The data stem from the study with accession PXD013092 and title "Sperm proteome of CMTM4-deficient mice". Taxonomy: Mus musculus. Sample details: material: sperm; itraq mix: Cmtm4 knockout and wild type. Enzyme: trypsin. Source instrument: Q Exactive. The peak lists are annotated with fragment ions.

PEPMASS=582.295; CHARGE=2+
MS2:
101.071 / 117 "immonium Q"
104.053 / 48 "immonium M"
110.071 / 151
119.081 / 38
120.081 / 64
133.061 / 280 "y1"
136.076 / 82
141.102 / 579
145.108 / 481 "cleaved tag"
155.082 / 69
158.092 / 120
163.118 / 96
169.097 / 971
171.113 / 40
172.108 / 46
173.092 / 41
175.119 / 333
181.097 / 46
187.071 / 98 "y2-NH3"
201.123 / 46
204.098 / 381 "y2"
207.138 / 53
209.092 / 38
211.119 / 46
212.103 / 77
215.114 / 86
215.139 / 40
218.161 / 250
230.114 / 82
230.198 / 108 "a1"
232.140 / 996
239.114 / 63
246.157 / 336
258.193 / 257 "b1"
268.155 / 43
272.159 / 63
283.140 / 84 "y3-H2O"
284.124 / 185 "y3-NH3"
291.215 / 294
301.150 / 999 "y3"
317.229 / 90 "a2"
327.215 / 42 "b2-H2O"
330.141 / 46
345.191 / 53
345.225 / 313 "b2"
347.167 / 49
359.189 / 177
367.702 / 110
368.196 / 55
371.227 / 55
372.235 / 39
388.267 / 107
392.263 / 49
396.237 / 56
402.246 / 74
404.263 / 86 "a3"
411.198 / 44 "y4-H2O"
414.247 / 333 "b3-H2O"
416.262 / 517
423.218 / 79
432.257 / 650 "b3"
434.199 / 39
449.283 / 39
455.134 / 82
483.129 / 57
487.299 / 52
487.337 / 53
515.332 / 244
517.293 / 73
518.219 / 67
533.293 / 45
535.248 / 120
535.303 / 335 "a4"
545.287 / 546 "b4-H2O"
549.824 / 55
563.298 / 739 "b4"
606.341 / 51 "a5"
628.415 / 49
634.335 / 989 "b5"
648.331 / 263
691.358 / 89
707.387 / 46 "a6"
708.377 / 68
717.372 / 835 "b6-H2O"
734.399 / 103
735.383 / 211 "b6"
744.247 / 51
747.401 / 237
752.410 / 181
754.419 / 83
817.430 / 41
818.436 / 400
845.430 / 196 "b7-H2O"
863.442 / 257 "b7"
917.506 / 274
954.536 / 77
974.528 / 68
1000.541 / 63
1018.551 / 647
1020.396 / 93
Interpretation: [iTRAQ4plex]-ISSMATQPAN
Posterior probability: 99%
Alternatives: none
PTMs: an iTRAQ 4-plex tag on the N-terminus; Intensity explained: 46%; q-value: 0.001; Precursor neutral mass: 1162.575 Da; Cleavage: one end was not made by the enzyme; Order not fixed by the main ion series: none